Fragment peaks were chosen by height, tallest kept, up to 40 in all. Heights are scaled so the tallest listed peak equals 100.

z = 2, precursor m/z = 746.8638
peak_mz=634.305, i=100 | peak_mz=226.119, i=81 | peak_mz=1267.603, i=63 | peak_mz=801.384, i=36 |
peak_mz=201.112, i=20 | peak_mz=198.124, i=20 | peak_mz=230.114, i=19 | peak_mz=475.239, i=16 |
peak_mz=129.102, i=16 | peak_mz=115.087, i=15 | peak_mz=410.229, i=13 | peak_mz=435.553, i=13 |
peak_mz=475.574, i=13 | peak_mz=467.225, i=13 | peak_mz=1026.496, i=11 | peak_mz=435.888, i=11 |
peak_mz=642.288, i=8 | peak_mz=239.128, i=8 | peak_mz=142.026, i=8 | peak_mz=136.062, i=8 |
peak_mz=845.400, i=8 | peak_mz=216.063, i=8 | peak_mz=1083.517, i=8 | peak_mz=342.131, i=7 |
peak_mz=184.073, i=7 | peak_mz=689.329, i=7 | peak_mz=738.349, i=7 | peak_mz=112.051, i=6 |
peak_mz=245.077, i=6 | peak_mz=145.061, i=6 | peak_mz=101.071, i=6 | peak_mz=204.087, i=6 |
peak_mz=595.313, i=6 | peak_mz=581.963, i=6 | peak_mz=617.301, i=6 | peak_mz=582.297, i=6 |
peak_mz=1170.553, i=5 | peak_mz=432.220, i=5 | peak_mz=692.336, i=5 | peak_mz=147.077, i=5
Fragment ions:
- 432.220: y6
- 617.301: y9 +GGA
- 801.384: y11 +PS
- 1026.496: y13 +PQ
- 1083.517: y14 +G
- 1170.553: y15 +S
- 1267.603: y16 +P
- 634.305: y16^2+
- 226.119: b2 +PQ
- 467.225: b5 +PSG
- 692.336: b7 +PQ
- 129.102: y1-18
- 689.329: y17-18^2+
- 198.124: a2
- 738.349: parent-17^2+
- 145.061: int. SG
- 101.071: imm Q
First choice: PQPSGPQPSGGAGGGGGK [0.90]
Modified residues: none
Elemental formula: C61H97N21O23
Calculated monoisotopic mass: 1491.7066 Da
Mass error: +4.3 ppm
Bond coverage: 7 of 17
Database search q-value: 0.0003
Protein's organism: Mus musculus
Observed mass: 1491.713 Da
Stretches of unproven order: P1-Q2, P6-Q7, P8-S9, G10-A12, G13-K18

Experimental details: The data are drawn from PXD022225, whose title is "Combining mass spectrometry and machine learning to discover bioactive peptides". Organism: Mus musculus. The sample: material: brain; strain: C57BL/KS; genotype: Lepr db/+; health: lean control; time: age 15 weeks. Proteolytic digestion was not part of the sample preparation. Fragmented by HCD.